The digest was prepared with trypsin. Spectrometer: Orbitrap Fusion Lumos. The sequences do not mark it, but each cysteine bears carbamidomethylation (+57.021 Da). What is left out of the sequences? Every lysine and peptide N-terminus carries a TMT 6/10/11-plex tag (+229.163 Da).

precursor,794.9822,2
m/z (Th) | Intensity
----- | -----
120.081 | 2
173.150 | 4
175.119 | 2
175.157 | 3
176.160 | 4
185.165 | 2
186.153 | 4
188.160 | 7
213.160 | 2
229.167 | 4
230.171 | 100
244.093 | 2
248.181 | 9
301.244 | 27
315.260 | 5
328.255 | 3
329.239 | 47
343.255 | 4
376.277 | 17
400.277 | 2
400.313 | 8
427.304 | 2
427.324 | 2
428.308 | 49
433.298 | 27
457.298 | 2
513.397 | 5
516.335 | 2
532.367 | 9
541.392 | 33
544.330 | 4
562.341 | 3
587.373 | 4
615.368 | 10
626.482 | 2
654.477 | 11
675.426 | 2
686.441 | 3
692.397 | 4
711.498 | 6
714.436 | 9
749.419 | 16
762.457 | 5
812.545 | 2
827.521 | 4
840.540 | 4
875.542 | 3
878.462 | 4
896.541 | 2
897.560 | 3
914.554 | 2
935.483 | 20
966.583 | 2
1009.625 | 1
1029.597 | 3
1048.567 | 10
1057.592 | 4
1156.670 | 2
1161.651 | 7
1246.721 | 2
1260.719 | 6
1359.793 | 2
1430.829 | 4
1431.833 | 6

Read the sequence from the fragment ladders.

The neutral mass calculated from the precursor m/z 794.9822 and charge 2+ is 1587.950 Da.

y-ion ladder, read starting at the C-terminus, from H2O plus a proton (19.018):
y1 376.277: +357.259 = K(+229.16)
y2 433.298: +57.021 = G
y3 532.367: +99.069 = V
y4 692.397: +160.030 = C(+57.02)
y5 749.419: +57.022 = G
y6 878.462: +129.043 = E
y7 935.483: +57.021 = G
y8 1048.567: +113.084 = L/I
y9 1161.651: +113.084 = L/I
y10 1260.719: +99.068 = V
Taking the last y ion from MH+ leaves 328.24 = V with the terminal +229.16

b ions in order from the N-terminus, measured from a proton (1.007):
b1 329.239: +328.232 = V with the terminal +229.16
b2 428.308: +99.069 = V
b3 541.392: +113.084 = L/I
b4 654.477: +113.085 = L/I
b5 711.498: +57.021 = G
b6 840.540: +129.042 = E
b7 897.560: +57.020 = G
b8 1057.592: +160.032 = C(+57.02)
b9 1156.670: +99.078 = V
Difference between MH+ less water and the last b ion: 414.28 = possibly G + K(+229.16) (order not shown)

The spectrum is assigned to VVLLGEGCVGK, calculated mass 1587.942 Da. Telling L from I takes more than these masses.

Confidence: near certain
Labelled peaks: 185.165 (int. VL-CO), 213.160 (int. VL), 230.171 (tag ion), 244.093 (int. GEG), 301.244 (a1), 329.239 (b1), 376.277 (y1), 400.313 (a2), 428.308 (b2), 433.298 (y2), 513.397 (a3), 532.367 (y3), 541.392 (b3), 626.482 (a4), 654.477 (b4), 692.397 (y4), 711.498 (b5), 749.419 (y5), 812.545 (a6), 840.540 (b6), 878.462 (y6), 897.560 (b7), 935.483 (y7), 1029.597 (a8), 1048.567 (y8), 1057.592 (b8), 1156.670 (b9), 1161.651 (y9), 1260.719 (y10)